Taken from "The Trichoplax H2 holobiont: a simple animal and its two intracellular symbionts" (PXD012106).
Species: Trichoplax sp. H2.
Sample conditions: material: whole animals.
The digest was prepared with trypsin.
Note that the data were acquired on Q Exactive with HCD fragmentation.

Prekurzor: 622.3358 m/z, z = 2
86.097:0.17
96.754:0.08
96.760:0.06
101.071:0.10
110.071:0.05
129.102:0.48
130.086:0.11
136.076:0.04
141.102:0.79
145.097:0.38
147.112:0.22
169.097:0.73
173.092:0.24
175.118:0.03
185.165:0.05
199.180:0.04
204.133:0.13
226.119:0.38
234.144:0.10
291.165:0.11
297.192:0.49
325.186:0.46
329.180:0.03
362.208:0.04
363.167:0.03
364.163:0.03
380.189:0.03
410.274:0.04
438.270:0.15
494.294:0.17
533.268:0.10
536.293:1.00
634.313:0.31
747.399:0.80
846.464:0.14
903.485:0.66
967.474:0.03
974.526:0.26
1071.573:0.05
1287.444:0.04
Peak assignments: 147.112 y1 +K, 234.144 y2 +S, 291.165 y3 +G, 533.268 y5 +NQ, 634.313 y6 +T, 747.399 y7 +I, 846.464 y8 +V, 903.485 y9 +G, 974.526 y10 +A, 1071.573 y11 +P, 536.293 y11²⁺, 173.092 b2 +TA, 129.102 y1-H2O, 130.086 y1-NH3, 380.189 b5-H2O, 145.097 a2, 141.102 int(AP-CO), 169.097 int(AP), 226.119 int(PAG), 325.186 int(PAGV), 329.180 int(ITN), 438.270 int(PAGVI), 86.097 imm L/I, 101.071 imm Q
Suggested sequence: TAPAGVITNQGSK (prob. 99%)
PTMs: none
Elemental formula: C52H90N16O19
Precursor error: +0.2 ppm
Explained intensity: 85%
Backbone bonds with an ion: 10 of 12
Neutral mass: 1242.657 Da